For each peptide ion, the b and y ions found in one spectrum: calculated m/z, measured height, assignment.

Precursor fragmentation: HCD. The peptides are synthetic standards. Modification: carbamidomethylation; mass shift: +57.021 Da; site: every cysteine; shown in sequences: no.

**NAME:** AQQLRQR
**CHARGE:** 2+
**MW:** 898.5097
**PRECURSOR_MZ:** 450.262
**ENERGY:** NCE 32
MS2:
175.119 | 1.000 y1
200.103 | 0.523 b2
303.178 | 0.261 y2
414.744 | 0.182 y6²⁺
597.347 | 0.170 b5
700.421 | 0.170 y5
441.246 | 0.159 b4
725.405 | 0.159 b6
286.685 | 0.148 y4²⁺
328.162 | 0.125 b3
350.714 | 0.114 y5²⁺

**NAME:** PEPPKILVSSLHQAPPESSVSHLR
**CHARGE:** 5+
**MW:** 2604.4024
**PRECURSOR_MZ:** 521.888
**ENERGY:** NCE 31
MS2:
512.294 | 1.000 y4
554.791 | 0.740 y10²⁺
227.103 | 0.700 b2
785.426 | 0.430 y7
506.265 | 0.340 y9²⁺
1011.522 | 0.320 y9
698.394 | 0.290 y6
175.119 | 0.280 y1
499.952 | 0.270 b14³⁺
611.362 | 0.270 y5
324.155 | 0.240 b3
425.262 | 0.220 y3
749.425 | 0.190 b14²⁺
288.203 | 0.160 y2
476.273 | 0.160 b13³⁺
914.469 | 0.160 y8
256.651 | 0.130 y4²⁺
213.135 | 0.080 y3²⁺
331.697 | 0.070 b6²⁺
370.196 | 0.070 y10³⁺
393.217 | 0.070 y7²⁺
306.185 | 0.060 y5²⁺
662.387 | 0.060 b6
349.701 | 0.050 y6²⁺
421.208 | 0.050 b4
532.303 | 0.050 b15³⁺
549.303 | 0.050 b5
722.868 | 0.050 y13²⁺
797.951 | 0.050 b15²⁺
590.309 | 0.040 y11²⁺
649.877 | 0.040 b12²⁺
686.376 | 0.040 y19³⁺
866.442 | 0.040 y16²⁺
275.155 | 0.030 b5²⁺
482.248 | 0.030 y13³⁺
713.906 | 0.030 b13²⁺
388.239 | 0.020 b7²⁺
433.587 | 0.020 b12³⁺
577.964 | 0.020 y16³⁺
610.987 | 0.020 y17³⁺

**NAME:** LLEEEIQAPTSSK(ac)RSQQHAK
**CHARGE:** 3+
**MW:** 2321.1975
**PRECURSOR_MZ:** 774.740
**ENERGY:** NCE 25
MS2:
1048.522 | 1.000 y18²⁺
798.416 | 0.660 y14²⁺
854.958 | 0.550 y15²⁺
984.001 | 0.500 y17²⁺
698.868 | 0.460 y12²⁺
919.479 | 0.420 y16²⁺
734.387 | 0.390 y13²⁺
984.505 | 0.370 b17²⁺
227.175 | 0.210 b2
356.218 | 0.150 b3
614.303 | 0.090 b5
727.387 | 0.090 b6
485.261 | 0.050 b4
926.483 | 0.050 b8

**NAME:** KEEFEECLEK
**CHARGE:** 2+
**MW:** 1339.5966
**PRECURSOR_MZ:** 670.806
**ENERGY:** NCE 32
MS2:
1212.509 | 1.000 y9
1083.466 | 0.950 y8
258.145 | 0.850 b2
147.113 | 0.725 y1
954.424 | 0.625 y7
276.155 | 0.525 y2
549.270 | 0.500 y4
678.313 | 0.450 y5
1065.456 | 0.450 b8
807.355 | 0.400 y6
1194.498 | 0.400 b9
952.372 | 0.325 b7
387.187 | 0.250 b3
389.239 | 0.250 y3
792.341 | 0.225 b6
663.298 | 0.175 b5
534.256 | 0.100 b4
396.674 | 0.050 b6²⁺
476.689 | 0.050 b7²⁺

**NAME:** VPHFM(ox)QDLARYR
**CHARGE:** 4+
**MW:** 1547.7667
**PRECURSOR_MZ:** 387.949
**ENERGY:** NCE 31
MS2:
339.706 | 1.000 y5²⁺
451.556 | 0.933 y10³⁺
608.301 | 0.733 y9²⁺
483.907 | 0.355 y11³⁺
175.119 | 0.333 y1
676.830 | 0.222 y10²⁺
461.249 | 0.200 y7²⁺
534.766 | 0.200 y8²⁺
397.219 | 0.111 y6²⁺
338.182 | 0.089 y2
678.405 | 0.067 y5
334.187 | 0.044 b3
197.128 | 0.022 b2
283.164 | 0.022 y4²⁺
481.256 | 0.022 b4

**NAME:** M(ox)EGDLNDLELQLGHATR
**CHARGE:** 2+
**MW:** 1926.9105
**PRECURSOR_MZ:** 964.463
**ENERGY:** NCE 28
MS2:
541.284 | 1.000 y5
895.511 | 0.930 y8
1024.553 | 0.850 y9
782.427 | 0.790 y7
654.368 | 0.660 y6
1366.707 | 0.590 y12
449.134 | 0.570 b4
1137.637 | 0.550 y10
826.424 | 0.510 y15²⁺
1252.664 | 0.490 y11
347.204 | 0.480 y3
484.263 | 0.330 y4
791.288 | 0.310 b7
740.399 | 0.290 y13²⁺
276.167 | 0.250 y2
277.085 | 0.250 b2
175.119 | 0.220 y1
562.218 | 0.220 b5
1479.791 | 0.170 y13
1033.414 | 0.160 b9
334.107 | 0.140 b3
904.372 | 0.130 b8
676.261 | 0.120 b6
1387.641 | 0.120 b12
683.857 | 0.060 y12²⁺
1146.498 | 0.060 b10
797.913 | 0.050 y14²⁺
569.322 | 0.040 y10²⁺
1274.557 | 0.040 b11

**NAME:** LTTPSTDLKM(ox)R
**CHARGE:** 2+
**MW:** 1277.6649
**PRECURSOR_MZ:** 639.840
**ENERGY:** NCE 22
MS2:
482.250 | 1.000 y8²⁺
532.774 | 0.636 y9²⁺
963.493 | 0.455 y8
583.298 | 0.182 y10²⁺
215.139 | 0.091 b2

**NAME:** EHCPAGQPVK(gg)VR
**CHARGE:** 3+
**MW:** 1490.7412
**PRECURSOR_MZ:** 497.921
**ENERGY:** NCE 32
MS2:
712.446 | 1.000 y5
356.727 | 0.430 y5²⁺
516.325 | 0.340 y3
427.139 | 0.310 b3
615.394 | 0.210 y4
780.309 | 0.140 b7
595.229 | 0.120 b5
267.109 | 0.110 b2
652.251 | 0.110 b6
175.119 | 0.080 y1
274.187 | 0.070 y2
326.629 | 0.050 b6²⁺

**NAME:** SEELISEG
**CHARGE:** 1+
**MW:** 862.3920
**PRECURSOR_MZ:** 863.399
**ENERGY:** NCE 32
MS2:
346.124 | 1.000 b3
459.209 | 0.510 b4
217.082 | 0.430 b2
292.114 | 0.060 y3
572.293 | 0.050 b5
405.198 | 0.040 y4

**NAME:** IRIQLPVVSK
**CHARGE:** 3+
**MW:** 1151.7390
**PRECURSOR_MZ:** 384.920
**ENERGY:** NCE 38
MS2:
511.335 | 1.000 b4
234.145 | 0.740 y2
270.192 | 0.470 b2
333.213 | 0.420 y3
147.113 | 0.250 y1
383.277 | 0.250 b3
529.334 | 0.230 y5
432.282 | 0.170 y4
624.419 | 0.120 b5
265.171 | 0.090 y5²⁺
256.171 | 0.030 b4²⁺

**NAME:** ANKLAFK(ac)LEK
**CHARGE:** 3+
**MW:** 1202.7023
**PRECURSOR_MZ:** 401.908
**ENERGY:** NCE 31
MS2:
559.345 | 1.000 y4
777.451 | 0.970 y6
389.239 | 0.960 y3
890.535 | 0.770 y7
147.113 | 0.710 y1
706.413 | 0.620 y5
276.155 | 0.500 y2
427.266 | 0.410 b4
498.303 | 0.340 b5
645.372 | 0.210 b6
509.818 | 0.160 y8²⁺
314.182 | 0.150 b3
353.710 | 0.150 y5²⁺
186.087 | 0.120 b2
566.840 | 0.070 y9²⁺
280.176 | 0.050 y4²⁺
815.477 | 0.030 b7

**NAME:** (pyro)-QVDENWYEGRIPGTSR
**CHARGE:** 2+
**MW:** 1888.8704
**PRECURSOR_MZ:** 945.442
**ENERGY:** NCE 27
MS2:
782.879 | 1.000 y13²⁺
517.273 | 0.320 y5
718.357 | 0.310 y12²⁺
422.243 | 0.240 y8²⁺
755.299 | 0.140 b6
175.119 | 0.110 y1
1373.612 | 0.110 b11
630.357 | 0.090 y6
569.220 | 0.070 b5
843.480 | 0.070 y8
1260.528 | 0.060 b10
661.336 | 0.050 y11²⁺
840.392 | 0.050 y14²⁺
918.363 | 0.040 b7
455.177 | 0.030 b4
1715.766 | 0.030 b15
262.151 | 0.020 y2
326.135 | 0.020 b3
486.765 | 0.020 y9²⁺
568.296 | 0.020 y10²⁺
1047.405 | 0.020 b8
363.199 | 0.010 y3
420.220 | 0.010 y4

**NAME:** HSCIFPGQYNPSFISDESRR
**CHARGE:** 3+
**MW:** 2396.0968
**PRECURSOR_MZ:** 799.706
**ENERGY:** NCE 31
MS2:
876.919 | 1.000 y15²⁺
1130.526 | 0.517 y19²⁺
225.098 | 0.505 b2
950.453 | 0.461 y16²⁺
1087.010 | 0.450 y18²⁺
645.281 | 0.253 b5
1006.995 | 0.231 y17²⁺
498.213 | 0.187 b4
385.129 | 0.154 b3
274.151 | 0.143 y4²⁺
175.119 | 0.121 y1
547.295 | 0.121 y4
597.299 | 0.121 y10²⁺
868.398 | 0.099 b15²⁺
828.392 | 0.066 y14²⁺
735.852 | 0.055 y12²⁺
927.414 | 0.055 b8
654.321 | 0.044 y11²⁺
749.354 | 0.044 y6
1193.591 | 0.044 y10
209.630 | 0.033 y3²⁺
375.180 | 0.033 y6²⁺
862.438 | 0.033 y7
1090.477 | 0.033 b9
1204.520 | 0.033 b10
418.252 | 0.022 y3